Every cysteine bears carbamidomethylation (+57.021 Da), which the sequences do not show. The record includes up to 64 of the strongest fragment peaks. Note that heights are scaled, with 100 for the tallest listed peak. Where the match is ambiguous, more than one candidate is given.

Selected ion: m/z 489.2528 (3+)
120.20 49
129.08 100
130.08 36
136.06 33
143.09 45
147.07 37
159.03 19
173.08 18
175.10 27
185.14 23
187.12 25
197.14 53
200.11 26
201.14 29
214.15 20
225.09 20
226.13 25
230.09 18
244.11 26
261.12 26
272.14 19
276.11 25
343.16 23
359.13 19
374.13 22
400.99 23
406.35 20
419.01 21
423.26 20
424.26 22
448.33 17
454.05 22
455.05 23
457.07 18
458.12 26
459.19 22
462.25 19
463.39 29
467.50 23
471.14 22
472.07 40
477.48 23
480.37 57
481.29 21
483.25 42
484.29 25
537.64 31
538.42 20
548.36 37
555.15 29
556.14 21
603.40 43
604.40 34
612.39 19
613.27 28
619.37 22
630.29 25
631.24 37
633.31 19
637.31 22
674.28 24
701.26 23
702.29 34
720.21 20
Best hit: QLEAVNHANDINK
ID confidence: 0.99
Mods: none
Elemental formula: C61H100N20O22
Precursor error: +3.0 ppm
Explained intensity: 30%
Order taken from the database: Q1-E3, A4-V5, A8-D10
Ions assigned:
120.20 49 ?
129.08 100 y1-H2O
130.08 36 ?
136.06 33 ?
143.09 45 ?
147.07 37 y1
159.03 19 ?
173.08 18 ?
175.10 27 ?
185.14 23 ?
187.12 25 ?
197.14 53 ?
200.11 26 ?
201.14 29 ?
214.15 20 a2
225.09 20 b2-NH3
226.13 25 ?
230.09 18 ?
244.11 26 y2-NH3
261.12 26 y2
272.14 19 ?
276.11 25 ?
343.16 23 a3
359.13 19 ?
374.13 22 y3
400.99 23 ?
406.35 20 y7 2+
419.01 21 ?
423.26 20 ?
424.26 22 ?
448.33 17 ?
454.05 22 ?
455.05 23 ?
457.07 18 ?
458.12 26 ?
459.19 22 ?
462.25 19 ?
463.39 29 y8 2+
467.50 23 ?
471.14 22 ?
472.07 40 ?
477.48 23 ?
480.37 57 b9-H2O 2+
481.29 21 ?
483.25 42 precursor-H2O 3+
484.29 25 ?
537.64 31 ?
538.42 20 ?
548.36 37 y10 2+
555.15 29 ?
556.14 21 ?
603.40 43 y5 or b11 2+
604.40 34 ?
612.39 19 ?
613.27 28 ?
619.37 22 ?
630.29 25 ?
631.24 37 ?
633.31 19 ?
637.31 22 ?
674.28 24 y6
701.26 23 ?
702.29 34 ?
720.21 20 ?

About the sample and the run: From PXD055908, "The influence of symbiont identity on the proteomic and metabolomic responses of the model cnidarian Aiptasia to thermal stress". The material is from Exaiptasia diaphana. Experimental condition: material: host tissue fraction (symbionts removed). Peptides were generated by digestion with trypsin. Spectra from Orbitrap Fusion Lumos, fragmentation method HCD. Fragment tolerance: 0.5 m/z.